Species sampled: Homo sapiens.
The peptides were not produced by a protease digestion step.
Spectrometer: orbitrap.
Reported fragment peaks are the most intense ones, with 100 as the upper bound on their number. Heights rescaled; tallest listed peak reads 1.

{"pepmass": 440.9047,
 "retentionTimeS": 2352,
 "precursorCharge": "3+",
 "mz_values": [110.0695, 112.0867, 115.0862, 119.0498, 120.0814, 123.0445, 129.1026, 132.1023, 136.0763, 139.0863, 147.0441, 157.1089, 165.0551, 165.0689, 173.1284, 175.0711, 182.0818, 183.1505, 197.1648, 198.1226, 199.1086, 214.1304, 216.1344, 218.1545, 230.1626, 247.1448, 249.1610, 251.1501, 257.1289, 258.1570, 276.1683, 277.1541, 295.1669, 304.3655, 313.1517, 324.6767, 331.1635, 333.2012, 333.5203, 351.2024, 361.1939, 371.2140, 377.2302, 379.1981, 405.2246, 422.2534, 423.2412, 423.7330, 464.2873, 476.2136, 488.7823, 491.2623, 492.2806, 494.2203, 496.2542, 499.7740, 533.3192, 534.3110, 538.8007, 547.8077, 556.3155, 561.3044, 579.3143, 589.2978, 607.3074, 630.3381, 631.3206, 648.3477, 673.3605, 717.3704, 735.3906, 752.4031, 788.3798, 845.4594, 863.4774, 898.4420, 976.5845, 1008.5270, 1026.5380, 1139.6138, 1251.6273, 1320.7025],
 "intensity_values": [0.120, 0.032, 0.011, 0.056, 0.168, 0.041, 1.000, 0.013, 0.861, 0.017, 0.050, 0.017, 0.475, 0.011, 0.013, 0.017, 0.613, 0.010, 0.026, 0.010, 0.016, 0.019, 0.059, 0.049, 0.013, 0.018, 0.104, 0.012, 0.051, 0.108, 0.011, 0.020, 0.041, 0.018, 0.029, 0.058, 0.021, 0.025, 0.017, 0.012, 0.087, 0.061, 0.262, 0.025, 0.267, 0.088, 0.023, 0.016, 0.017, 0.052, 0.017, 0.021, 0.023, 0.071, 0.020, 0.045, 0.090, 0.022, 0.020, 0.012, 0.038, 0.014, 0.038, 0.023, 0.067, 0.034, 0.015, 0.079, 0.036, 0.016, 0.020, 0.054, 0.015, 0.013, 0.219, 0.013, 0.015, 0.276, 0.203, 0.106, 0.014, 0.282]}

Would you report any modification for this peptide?
Negative.

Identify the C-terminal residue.
The residue is tyrosine (Y).

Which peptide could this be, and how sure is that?
RTFKDSKYLY
Estimated confidence: confident
Other possibilities: none

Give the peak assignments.
mz,ion
136.0763,immonium Y
182.0818,y1
1320.7025,precursor
1008.5270,b8-H2O
405.2246,b3
377.2302,a3
863.4774,b7
1026.5380,b8
120.0814,immonium F
258.1570,b2
1139.6138,b9
533.3192,b4
648.3477,b5
216.1344,internal-SK
324.6767,b5 2+
295.1669,y2
673.3605,y5
630.3381,b5-H2O
112.0867,immonium R-NH3
313.1517,internal-KDS-H2O
379.1981,internal-SKY
492.2806,internal-SKYL
423.2412,b7-H2O 2+
331.1635,internal-KDS
735.3906,b6
277.1541,y2-H2O
717.3704,b6-H2O
423.7330,b7-NH3 2+
631.3206,b5-NH3
788.3798,y6
561.3044,b9-H2O 2+
230.1626,a2
845.4594,b7-H2O
198.1226,internal-SK-H2O

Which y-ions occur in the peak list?
y1, y2, y5 and y6.

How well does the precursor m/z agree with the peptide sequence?
Error in ppm: +3.7 (calculated m/z 440.9031).

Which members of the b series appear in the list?
b2, b3, b4, b5, b6, b7, b8 and b9.